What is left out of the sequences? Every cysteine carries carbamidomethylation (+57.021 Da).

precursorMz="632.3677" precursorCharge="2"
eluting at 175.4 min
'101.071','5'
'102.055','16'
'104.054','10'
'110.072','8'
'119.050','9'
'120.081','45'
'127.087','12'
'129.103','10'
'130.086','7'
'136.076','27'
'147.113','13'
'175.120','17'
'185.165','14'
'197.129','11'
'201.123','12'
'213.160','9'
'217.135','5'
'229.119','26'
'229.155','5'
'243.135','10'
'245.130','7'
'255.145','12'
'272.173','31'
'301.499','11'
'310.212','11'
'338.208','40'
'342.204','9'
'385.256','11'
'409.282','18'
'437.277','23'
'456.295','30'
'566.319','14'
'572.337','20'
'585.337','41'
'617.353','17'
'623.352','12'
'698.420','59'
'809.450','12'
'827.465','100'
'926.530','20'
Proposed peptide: (pyro)-QLLVELEALPR - 99%
Modified residues: cyclisation to pyroglutamate on the N-terminus; Elemental formula: C58H98N14O17; Theoretical neutral mass: 1262.7234 Da; Mass error: -2.0 ppm; Explained intensity: 72%; Bond coverage: 8 of 10; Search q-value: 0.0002; Taxon: Gallus gallus; Precursor neutral mass: 1262.721 Da
Peak identities:
ion	m/z
imm(Q)	101.071
imm(E)	102.055
y1	175.120
internal-LV-CO	185.165
a2	197.129
internal-VE-CO	201.123
internal-LV	213.160
internal-VE	229.119
internal-EL	243.135
y2-NH3	255.145
y2	272.173
a3	310.212
b3	338.208
internal-LVE	342.204
y3	385.256
a4	409.282
b4	437.277
y4	456.295
b5	566.319
y5	585.337
y6	698.420
y7-H2O	809.450
y7	827.465
y8	926.530

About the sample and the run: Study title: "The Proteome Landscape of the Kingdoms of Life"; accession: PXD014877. The proteins were cleaved with trypsin. The instrument was Q Exactive, and the fragmentation method was HCD.